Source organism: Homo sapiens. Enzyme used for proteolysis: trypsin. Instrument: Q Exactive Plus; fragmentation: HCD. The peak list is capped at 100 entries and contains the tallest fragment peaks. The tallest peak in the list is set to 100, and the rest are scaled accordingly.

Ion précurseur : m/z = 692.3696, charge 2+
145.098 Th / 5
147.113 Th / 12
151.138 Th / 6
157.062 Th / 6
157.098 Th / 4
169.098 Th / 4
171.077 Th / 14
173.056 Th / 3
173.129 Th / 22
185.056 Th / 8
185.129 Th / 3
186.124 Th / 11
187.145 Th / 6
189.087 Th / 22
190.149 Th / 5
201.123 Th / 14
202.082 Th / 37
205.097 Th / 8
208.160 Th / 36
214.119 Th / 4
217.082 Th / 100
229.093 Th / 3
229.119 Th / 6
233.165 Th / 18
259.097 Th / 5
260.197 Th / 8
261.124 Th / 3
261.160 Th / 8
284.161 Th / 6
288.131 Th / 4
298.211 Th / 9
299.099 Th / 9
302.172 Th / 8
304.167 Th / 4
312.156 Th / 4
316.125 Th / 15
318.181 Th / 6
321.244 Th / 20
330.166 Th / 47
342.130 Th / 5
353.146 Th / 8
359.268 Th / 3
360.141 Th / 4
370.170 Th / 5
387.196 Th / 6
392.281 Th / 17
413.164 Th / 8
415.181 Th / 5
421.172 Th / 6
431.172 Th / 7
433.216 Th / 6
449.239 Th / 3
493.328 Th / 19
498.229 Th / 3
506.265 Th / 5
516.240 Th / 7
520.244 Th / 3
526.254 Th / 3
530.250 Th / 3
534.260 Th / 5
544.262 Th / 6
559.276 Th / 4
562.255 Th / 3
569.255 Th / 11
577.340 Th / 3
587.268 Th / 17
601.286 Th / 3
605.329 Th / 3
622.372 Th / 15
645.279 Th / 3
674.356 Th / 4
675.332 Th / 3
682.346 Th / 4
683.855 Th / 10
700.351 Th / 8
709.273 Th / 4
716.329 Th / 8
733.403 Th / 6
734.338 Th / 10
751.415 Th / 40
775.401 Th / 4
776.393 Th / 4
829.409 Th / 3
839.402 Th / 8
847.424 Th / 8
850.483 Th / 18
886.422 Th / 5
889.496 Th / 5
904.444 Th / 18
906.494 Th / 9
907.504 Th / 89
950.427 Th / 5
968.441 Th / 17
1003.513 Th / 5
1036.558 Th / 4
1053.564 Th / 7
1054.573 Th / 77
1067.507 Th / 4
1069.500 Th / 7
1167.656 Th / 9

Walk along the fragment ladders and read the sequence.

With m/z 692.3696 and charge 2+, the precursor has a neutral mass of 1382.725 Da.

Reading from the C-terminal end, the y series starts at water plus a proton (19.018):
y1 151.138: +132.120 = K(+4.03)
y2 208.160: +57.022 = G
y3 321.244: +113.084 = L/I
y4 392.281: +71.037 = A
y5 493.328: +101.047 = T
y6 622.372: +129.044 = E
y7 751.415: +129.043 = E
y8 850.483: +99.068 = V
y9 907.504: +57.021 = G
y10 1054.573: +147.069 = F
y11 1167.656: +113.083 = L/I
MH+ exceeds the last y ion by 216.08, corresponding to a gap, perhaps C + L/I, or D + T, or E + S

b ladder (N-terminus first), start = proton (1.007):
b2 217.082: +216.075 = a gap, perhaps C + L/I, or D + T, or E + S
b3 330.166: +113.084 = L/I
b5 534.260: +204.094 = a gap, perhaps F + G

Together the steps give [216.075]LFGVEETALGK(+4), with each open stretch written as its mass. I and L are not distinguished.

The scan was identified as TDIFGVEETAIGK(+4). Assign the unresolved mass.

TD weighs 216.075, for the gap of 216.075.
Whole peptide: calculated 1382.723 Da, measured 1382.725.

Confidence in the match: secure
What each peak is: 151.138 y1, 157.098 internal GV, 185.129 internal AI, 189.087 a2, 190.149 y2-H2O, 201.123 internal DI-CO, 205.097 internal FG, 208.160 y2, 217.082 b2, 229.119 internal DI, 233.165 internal IF-CO, 261.160 internal IF, 302.172 a3, 304.167 internal FGV, 312.156 b3-H2O, 318.181 internal IFG, 321.244 y3, 330.166 b3, 342.130 internal EET-H2O, 360.141 internal EET, 392.281 y4, 415.181 internal GVEE, 493.328 y5, 506.265 a5, 534.260 b5, 622.372 y6, 683.855 p-NH3++, 733.403 y7-H2O, 751.415 y7, 850.483 y8, 889.496 y9-H2O, 907.504 y9, 1036.558 y10-H2O, 1054.573 y10, 1167.656 y11